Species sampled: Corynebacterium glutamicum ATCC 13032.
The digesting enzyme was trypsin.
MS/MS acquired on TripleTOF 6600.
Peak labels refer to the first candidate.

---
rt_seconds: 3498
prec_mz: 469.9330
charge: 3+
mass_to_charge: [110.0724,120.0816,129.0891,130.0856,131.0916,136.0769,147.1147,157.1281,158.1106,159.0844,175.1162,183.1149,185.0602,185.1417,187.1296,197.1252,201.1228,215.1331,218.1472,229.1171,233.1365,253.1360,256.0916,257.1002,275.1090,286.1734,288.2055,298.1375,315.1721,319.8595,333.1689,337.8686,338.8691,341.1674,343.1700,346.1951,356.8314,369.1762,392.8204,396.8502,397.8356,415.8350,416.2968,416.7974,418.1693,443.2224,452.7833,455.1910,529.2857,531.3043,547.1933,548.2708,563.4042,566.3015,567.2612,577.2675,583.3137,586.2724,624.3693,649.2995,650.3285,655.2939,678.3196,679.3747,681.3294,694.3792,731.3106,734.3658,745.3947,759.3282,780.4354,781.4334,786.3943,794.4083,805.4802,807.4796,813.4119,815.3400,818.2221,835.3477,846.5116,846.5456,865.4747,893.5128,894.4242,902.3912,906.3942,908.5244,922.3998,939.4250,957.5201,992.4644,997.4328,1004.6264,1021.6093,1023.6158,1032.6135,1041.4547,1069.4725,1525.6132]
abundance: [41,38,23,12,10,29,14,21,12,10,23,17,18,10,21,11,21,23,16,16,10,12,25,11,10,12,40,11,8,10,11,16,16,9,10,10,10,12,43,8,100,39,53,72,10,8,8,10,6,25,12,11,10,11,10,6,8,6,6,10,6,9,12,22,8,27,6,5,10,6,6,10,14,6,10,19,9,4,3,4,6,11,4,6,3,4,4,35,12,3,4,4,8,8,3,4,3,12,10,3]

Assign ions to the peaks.
y1 at 147.1147, y3 at 416.2968, y5 at 694.3792, y6 at 807.4796, y7 at 908.5244, y8 at 1021.6093, b2 at 229.1171, y1-NH3 at 130.0856, b3-H2O at 298.1375, b4-H2O at 369.1762, b6-H2O at 583.3137, a2 at 201.1228, immonium Y at 136.0769

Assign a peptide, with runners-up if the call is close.
LDSALTIYDLRK (prob. 99%)

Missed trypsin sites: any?
Uncut after R11; total 1.

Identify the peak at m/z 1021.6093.
m/z 1021.6093 represents y8, namely the last 8 residues (LTIYDLRK), charge 1+.

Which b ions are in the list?
b2.

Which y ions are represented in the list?
y1, y3, y5, y6, y7 and y8.